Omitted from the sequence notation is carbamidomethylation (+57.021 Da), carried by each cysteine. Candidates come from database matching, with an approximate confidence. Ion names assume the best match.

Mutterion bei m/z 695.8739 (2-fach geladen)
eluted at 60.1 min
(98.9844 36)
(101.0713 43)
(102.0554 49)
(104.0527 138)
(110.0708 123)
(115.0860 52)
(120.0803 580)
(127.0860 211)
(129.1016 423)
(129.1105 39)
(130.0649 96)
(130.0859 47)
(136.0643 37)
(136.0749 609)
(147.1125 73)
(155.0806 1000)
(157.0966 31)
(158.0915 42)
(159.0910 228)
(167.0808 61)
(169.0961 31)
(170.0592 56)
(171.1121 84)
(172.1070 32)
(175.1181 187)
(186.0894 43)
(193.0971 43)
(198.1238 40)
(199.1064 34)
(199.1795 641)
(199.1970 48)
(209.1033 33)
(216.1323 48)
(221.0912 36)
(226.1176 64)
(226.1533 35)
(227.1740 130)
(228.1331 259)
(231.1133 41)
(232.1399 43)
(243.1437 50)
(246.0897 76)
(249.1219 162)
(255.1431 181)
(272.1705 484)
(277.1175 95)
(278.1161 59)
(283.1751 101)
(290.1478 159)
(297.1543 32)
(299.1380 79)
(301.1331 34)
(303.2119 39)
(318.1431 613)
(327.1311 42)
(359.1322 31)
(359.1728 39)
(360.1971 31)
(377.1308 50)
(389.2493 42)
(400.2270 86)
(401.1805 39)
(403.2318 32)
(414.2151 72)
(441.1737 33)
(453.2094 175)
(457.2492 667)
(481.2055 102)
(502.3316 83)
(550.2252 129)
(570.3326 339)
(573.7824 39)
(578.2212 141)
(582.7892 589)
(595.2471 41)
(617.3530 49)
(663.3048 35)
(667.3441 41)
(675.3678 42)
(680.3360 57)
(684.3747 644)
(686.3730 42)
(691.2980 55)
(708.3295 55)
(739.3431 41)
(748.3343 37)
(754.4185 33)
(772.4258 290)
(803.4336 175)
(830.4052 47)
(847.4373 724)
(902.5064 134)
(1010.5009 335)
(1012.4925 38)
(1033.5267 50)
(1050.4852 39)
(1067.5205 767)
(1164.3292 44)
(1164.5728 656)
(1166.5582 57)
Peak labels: y1 = 175.1181, y2 = 272.1705, y3 = 400.2270, y4 = 457.2492, y5 = 570.3326, y6 = 684.3747, y7 = 847.4373, y8 = 1010.5009, y9 = 1067.5205, y10 = 1164.5728, y10 2+ = 582.7892, b2 = 227.1740, y1-NH3 = 158.0915, y2-NH3 = 255.1431, y6-NH3 = 667.3441, y7-NH3 = 830.4052, y9-NH3 = 1050.4852, a2 = 199.1795, int. PG-CO = 127.0860, int. PG = 155.0806, int. LG = 171.1121, int. GY-CO = 193.0971, int. QP-CO = 198.1238, int. GY = 221.0912, int. QP = 226.1176, int. NL = 228.1331, int. YY-CO = 299.1380, int. PGY = 318.1431, int. YY = 327.1311, int. YYN = 441.1737, int. PGYY = 481.2055, int. PGYYN = 595.2471, int. PGYYNL = 708.3295, Imm-Q = 101.0713, Imm-Y = 136.0749
Assignment: LLPGYYNLGQPR (prob. 99%)
Modifications: none | Elemental formula: C65H99N17O17 | Calculated mass: 1389.7405 Da | Precursor mass error: -5.2 ppm | Backbone bonds with an ion: 10 of 11 | Protein match: Putative NADH-quinone oxidoreductase, subunit G (NITMOv2_0163, A0A0K2G6N0) | Neutral mass: 1389.733 Da | Residues whose order the peaks leave open: none

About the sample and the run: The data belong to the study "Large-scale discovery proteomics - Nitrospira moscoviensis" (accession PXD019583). The specimen is from Nitrospira moscoviensis. The sample: run type: fraction series; strain: M-1; genome: NZ_CP011801.1; material: cells; medium: NOB mineral salts medium with nitrite; setting: membrane bioreactor, steady state; extract: soluble protein fraction, high pH reversed-phase fractionated; fraction: high pH fraction 6. Digestion of the proteins employed trypsin. The measurements were made on Q Exactive.